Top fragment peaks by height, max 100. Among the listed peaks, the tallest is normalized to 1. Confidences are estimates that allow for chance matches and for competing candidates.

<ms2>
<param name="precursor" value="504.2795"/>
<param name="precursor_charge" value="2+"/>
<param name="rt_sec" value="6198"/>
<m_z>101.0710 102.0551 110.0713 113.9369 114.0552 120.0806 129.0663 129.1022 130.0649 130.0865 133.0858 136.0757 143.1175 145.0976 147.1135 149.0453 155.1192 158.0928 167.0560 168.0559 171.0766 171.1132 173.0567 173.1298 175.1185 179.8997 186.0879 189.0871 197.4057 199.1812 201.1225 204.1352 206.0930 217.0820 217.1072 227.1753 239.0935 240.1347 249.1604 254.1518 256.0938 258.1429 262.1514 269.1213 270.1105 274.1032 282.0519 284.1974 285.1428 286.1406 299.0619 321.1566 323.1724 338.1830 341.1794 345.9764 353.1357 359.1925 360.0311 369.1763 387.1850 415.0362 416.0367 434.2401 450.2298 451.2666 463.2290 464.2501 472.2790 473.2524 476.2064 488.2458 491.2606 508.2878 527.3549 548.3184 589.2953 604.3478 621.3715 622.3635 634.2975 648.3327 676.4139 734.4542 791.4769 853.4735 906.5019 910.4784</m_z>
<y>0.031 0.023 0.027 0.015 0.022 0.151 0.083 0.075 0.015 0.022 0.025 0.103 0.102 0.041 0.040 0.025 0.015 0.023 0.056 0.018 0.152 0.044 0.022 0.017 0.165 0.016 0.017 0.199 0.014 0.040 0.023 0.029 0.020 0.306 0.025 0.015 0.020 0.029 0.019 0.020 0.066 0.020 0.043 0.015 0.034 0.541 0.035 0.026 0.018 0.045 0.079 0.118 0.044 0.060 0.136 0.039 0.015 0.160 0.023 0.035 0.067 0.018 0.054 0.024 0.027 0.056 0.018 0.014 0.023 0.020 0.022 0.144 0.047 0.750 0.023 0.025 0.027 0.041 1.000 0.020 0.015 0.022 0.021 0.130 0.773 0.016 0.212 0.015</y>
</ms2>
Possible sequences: {"TDGLLGLYR": 0.99}
PTMs: none
Protein: ADP,ATP carrier protein 1 (AAC1, P04710)
Species: Saccharomyces cerevisiae
Precursor neutral mass: 1006.544 Da
Order taken from the database: none
Fragment matches: [(175.12, "y1"), (338.18, "y2"), (451.27, "y3"), (508.29, "y4"), (621.37, "y5"), (734.45, "y6"), (791.48, "y7"), (906.50, "y8"), (217.08, "b2"), (274.10, "b3"), (387.19, "b4"), (158.09, "y1-17"), (321.16, "y2-17"), (434.24, "y3-17"), (491.26, "y4-17"), (604.35, "y5-17"), (256.09, "b3-18"), (369.18, "b4-18"), (189.09, "a2"), (359.19, "a4"), (143.12, "int. GL-28"), (171.11, "int. GL"), (173.06, "int. DG"), (199.18, "int. LL-28"), (227.18, "int. LL"), (284.20, "int. GLL"), (286.14, "int. DGL"), (136.08, "imm Y")]

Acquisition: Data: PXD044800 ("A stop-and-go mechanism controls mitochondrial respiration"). Taxon: Saccharomyces cerevisiae. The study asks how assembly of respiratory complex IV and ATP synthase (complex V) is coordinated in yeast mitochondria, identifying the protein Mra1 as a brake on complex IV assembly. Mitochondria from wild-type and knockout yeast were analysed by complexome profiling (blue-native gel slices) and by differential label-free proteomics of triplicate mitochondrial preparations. Conditions of this sample: material: mitochondria. Protease for the digest: trypsin. Instrument | Orbitrap Exploris 480.